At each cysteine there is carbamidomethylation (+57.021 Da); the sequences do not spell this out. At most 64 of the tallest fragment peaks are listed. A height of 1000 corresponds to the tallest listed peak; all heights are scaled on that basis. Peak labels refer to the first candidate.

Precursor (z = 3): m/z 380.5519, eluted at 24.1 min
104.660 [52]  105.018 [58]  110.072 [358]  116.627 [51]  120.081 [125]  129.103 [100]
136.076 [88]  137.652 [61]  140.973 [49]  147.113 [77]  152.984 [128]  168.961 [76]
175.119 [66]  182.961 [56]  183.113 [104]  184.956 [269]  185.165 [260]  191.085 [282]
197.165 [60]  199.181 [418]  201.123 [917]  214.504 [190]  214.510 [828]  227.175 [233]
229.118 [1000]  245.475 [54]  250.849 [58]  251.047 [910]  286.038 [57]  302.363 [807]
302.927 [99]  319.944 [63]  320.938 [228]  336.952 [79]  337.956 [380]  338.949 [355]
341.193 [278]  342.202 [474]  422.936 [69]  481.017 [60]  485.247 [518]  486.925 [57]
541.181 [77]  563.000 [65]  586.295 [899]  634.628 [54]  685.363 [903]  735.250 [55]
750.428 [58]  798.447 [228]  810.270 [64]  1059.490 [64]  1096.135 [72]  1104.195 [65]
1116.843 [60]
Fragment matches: {"y1": 147.113, "y3": 341.193, "y5": 485.247, "y6": 586.295, "y7": 685.363, "y8": 798.447, "b2": 229.118, "b3": 342.202, "y1-H2O": 129.103, "a2": 201.123, "internal-LI-CO": 199.181, "internal-LI": 227.175, "Imm-H": 110.072}
Top candidate: IDLIVTGSHGK
Estimated confidence: 99%
PTMs: none
Molecular formula: C50H86N14O16
Precursor mass error: -0.7 ppm
Neutral mass: 1138.634 Da
Residues whose order the peaks leave open: I1-D2, G7-S8, H9-G10

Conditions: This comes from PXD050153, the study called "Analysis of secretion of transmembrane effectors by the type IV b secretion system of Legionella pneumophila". This sample is of Legionella pneumophila origin. The proteins had been digested by trypsin. The instrument was Q Exactive, and the fragmentation method was HCD.